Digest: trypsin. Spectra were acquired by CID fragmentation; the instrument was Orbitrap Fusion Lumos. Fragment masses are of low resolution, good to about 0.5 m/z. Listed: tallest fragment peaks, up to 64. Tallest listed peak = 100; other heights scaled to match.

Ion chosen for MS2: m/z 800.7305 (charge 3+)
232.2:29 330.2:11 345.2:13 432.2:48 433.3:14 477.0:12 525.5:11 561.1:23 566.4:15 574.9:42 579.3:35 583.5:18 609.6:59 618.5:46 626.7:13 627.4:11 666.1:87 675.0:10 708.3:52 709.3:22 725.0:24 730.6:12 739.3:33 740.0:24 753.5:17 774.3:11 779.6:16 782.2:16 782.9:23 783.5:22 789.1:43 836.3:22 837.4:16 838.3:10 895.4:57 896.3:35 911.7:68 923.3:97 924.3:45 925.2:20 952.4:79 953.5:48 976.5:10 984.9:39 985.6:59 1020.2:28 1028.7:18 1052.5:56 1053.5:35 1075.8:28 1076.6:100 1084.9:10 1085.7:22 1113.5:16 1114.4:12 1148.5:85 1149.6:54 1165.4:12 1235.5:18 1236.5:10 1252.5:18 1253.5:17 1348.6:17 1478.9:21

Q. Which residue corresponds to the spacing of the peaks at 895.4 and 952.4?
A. Measured gap 57.0 versus residue mass 57.0: a match to glycine (G).

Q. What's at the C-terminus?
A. Arginine (R).

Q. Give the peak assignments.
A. 232.2 (y_2) | 345.2 (y_3) | 432.2 (y_4) | 433.3 (y_4 13C) | 579.3 (y_5) | 583.5 (y_10^2+) | 618.5 (b_10^2+) | 626.7 (y_11^2+) | 666.1 (b_11-H2O^2+) | 675.0 (b_11^2+) | 708.3 (y_6) | 709.3 (y_6 13C) | 725.0 (y_13^2+) | 739.3 (b_12^2+) | 753.5 (y_14^2+) | 782.2 (b_5) | 782.9 (b_13^2+) | 836.3 (y_7) | 895.4 (b_6) | 896.3 (b_6 13C) | 911.7 (b_15^2+) | 923.3 (y_8) | 924.3 (y_8 13C) | 952.4 (b_7) | 953.5 (b_7 13C) | 984.9 (b_16^2+) | 1028.7 (b_17^2+) | 1052.5 (y_9) | 1053.5 (y_9 13C) | 1084.9 (b_18^2+) | 1113.5 (b_19^2+) | 1148.5 (b_9) | 1149.6 (b_9 13C) | 1165.4 (y_10) | 1235.5 (b_10 or y_11-NH3) | 1252.5 (y_11) | 1253.5 (y_11 13C) | 1348.6 (b_11)

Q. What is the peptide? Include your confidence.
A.
* [TMT6plex]-FGM[Oxidation]SNLGPVSLESQEM[Oxidation]SLGR	99%

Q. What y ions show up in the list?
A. y2, y3, y4, y5, y6, y7, y8, y9, y10, y11, y13 and y14.